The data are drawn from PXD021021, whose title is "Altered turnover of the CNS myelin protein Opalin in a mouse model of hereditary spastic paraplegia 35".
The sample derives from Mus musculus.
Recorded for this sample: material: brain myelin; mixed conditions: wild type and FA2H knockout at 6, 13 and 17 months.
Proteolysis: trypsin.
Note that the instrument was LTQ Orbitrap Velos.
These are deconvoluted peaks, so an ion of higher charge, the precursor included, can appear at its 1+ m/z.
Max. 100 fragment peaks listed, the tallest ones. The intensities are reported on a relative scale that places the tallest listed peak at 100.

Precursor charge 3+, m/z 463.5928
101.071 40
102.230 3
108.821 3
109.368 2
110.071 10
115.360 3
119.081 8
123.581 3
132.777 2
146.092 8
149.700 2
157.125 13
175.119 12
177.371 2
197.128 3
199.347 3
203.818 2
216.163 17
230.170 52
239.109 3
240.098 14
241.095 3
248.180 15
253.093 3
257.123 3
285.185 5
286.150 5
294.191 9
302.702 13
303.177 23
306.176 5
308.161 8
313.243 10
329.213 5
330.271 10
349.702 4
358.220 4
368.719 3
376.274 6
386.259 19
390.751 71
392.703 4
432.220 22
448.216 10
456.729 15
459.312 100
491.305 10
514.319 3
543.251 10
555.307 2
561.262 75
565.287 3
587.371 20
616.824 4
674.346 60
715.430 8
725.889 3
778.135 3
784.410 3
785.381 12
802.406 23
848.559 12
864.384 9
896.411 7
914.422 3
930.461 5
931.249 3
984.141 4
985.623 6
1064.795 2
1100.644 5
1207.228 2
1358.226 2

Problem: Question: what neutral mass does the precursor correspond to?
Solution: Mass (neutral) 1387.757 Da, computed as (m/z − 1.00728) × 3.

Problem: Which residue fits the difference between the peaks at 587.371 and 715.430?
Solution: A gap of 128.059 fits glutamine (Q), residue mass 128.059.

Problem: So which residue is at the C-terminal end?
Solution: That is arginine (R).

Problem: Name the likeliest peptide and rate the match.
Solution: TK[TMT6plex]QQIEEQR [0.99]

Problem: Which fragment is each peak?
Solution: imm. Q 101.071 | y1 175.119 | cleaved tag 230.170 | internal QQ 257.123 | b3-18(2+) 285.185 | y2-17 286.150 | b3(2+) 294.191 | y2 303.177 | b4-17(2+) 349.702 | b4(2+) 358.220 | y6-18(2+) 392.703 | y3 432.220 | y7-18(2+) 456.729 | b2 459.312 | y4-18 543.251 | y4 561.262 | b3 587.371 | y5 674.346 | b4 715.430 | y6-17 785.381 | y6 802.406 | y7 930.461

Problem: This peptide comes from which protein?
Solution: Flotillin-1 (Flot1, O08917), residues 245 to 253.

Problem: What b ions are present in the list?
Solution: b2, b3 and b4.

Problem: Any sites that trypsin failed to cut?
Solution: 1, on the C-terminal side of K2.